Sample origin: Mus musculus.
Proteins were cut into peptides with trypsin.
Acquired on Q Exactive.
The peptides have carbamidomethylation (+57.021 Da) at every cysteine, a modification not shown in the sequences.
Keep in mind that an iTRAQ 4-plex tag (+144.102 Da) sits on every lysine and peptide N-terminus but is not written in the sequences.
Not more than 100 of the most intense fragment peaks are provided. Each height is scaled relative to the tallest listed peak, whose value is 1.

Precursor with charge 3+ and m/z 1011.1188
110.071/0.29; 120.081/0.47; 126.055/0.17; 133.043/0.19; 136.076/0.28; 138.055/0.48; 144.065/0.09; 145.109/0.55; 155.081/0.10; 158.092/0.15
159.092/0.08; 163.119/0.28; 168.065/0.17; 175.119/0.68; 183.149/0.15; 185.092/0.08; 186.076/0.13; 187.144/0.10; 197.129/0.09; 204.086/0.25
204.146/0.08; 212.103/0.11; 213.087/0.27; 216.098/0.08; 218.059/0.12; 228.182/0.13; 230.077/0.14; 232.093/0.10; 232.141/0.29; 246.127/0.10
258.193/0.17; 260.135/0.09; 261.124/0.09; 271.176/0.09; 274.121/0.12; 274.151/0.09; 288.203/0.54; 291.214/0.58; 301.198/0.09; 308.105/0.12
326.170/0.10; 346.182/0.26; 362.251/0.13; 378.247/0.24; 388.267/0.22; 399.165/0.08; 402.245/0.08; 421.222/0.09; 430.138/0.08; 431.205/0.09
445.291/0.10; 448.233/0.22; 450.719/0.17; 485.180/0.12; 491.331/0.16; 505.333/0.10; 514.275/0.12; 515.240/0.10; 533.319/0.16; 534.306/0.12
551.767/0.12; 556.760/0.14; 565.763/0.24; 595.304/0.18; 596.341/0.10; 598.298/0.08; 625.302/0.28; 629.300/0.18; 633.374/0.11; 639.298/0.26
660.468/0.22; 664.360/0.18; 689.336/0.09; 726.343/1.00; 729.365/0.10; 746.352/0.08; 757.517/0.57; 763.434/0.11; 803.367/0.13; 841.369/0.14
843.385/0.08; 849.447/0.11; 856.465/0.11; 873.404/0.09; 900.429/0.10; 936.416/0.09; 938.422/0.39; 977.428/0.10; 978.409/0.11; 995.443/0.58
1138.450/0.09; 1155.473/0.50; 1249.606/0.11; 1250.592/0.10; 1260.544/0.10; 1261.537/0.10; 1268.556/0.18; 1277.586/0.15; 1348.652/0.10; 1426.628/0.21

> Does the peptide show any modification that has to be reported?
No modification to report.

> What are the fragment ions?
175.12 y1, 288.20 y2, 448.23 y3, 595.30 y4, 726.34 y5, 841.37 y6, 938.42 y7, 995.44 y8, 1155.47 y9, 1268.56 y10, 1426.63 y12, 232.14 b1, 346.18 b2, 514.28 b4, 629.30 b5, 900.43 b7, 450.72 b7++, 515.24 b8++, 565.76 b9++, 1277.59 b10, 639.30 b10++, 803.37 b13++, 158.09 y1-NH3, 271.18 y2-NH3, 431.21 y3-NH3, 977.43 y8-H2O, 978.41 y8-NH3, 1138.45 y9-NH3, 556.76 b9-H2O++, 873.40 b15-H2O++, 204.15 a1, 155.08 internal GP, 185.09 internal PD-CO, 212.10 internal NP, 213.09 internal PD, 218.06 internal CG, 230.08 internal ND, 246.13 internal IC-CO, 274.12 internal IC, 308.11 internal FC, 430.14 internal CGPD, 120.08 imm F, 133.04 imm C(cam), 145.11 tag ion

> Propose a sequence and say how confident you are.
#1 SNPADRDETFVNDGTICGPDMFCLR (99%)

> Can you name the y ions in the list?
y1, y2, y3, y4, y5, y6, y7, y8, y9, y10 and y12.